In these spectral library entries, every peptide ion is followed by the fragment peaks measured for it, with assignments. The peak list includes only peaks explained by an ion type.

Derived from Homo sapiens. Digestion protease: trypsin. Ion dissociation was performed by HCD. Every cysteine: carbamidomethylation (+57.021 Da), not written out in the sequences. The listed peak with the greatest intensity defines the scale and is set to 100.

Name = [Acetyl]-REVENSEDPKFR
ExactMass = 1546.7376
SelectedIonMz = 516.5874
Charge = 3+
# m/z (Th)	RelativeIntensity %	Annotation
102.055	13	E immonium
120.080	26	F immonium
175.119	6	y1+
226.155	3	int(PK)
274.170	100	y4++
322.187	10	y2+
331.683	4	y5++
370.173	5	b6-H2O++
427.229	9	b3+
439.720	4	y7++
450.281	13	y3+
496.742	3	y8++
510.584	6	p-H2O+++
510.913	11	p-NH3+++
547.334	37	y4+
556.270	13	b4+
610.801	3	y10++
662.362	14	y5+
670.313	21	b5+
729.350	4	a6+
739.328	4	b6-H2O+
757.347	10	b6+
791.401	7	y6+
878.430	3	y7+
886.388	6	b7+
983.404	2	b8-H2O+
1001.413	45	b8+
$$$$
Match probability: 0.99